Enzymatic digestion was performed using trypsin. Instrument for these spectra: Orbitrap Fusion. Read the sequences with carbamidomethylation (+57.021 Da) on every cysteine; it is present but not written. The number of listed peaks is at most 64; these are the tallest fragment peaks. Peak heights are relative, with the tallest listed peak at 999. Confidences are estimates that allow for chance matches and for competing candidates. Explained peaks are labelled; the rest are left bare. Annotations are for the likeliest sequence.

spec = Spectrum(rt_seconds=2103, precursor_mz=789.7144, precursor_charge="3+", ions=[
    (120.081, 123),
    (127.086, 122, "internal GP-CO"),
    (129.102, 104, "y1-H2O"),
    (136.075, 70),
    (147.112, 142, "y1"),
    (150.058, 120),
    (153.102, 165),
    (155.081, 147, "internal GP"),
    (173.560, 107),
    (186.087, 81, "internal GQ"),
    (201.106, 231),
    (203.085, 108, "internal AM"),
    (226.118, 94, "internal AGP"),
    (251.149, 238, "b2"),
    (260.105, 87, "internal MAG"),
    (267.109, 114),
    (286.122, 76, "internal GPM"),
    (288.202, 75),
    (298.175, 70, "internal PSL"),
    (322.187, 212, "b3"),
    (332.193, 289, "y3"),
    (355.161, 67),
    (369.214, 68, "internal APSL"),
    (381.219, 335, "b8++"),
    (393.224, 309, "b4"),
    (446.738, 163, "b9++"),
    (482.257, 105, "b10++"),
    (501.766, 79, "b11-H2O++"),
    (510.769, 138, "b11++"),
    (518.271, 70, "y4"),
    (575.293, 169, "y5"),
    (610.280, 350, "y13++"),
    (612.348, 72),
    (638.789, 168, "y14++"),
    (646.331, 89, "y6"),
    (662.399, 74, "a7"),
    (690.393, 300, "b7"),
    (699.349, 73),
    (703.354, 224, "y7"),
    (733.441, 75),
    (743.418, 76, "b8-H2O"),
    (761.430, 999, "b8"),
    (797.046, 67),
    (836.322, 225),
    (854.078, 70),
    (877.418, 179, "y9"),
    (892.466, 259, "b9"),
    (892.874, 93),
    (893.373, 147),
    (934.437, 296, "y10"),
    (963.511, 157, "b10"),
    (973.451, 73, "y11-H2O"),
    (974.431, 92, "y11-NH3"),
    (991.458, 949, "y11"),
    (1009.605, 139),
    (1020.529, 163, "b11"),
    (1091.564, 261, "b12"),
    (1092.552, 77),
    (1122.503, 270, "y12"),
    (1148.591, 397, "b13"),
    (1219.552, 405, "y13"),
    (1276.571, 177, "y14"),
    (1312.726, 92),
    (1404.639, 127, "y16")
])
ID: LHAAPSLAMAGAGPMGGSSGAGWGQK - confident
Mods: none; Calculated monoisotopic mass: 2366.1260 Da; Mass error: -1.9 ppm; Cleavages seen: 20 of 25; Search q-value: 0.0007; Residues whose order the peaks leave open: L1-H2, P5-L7, G24-Q25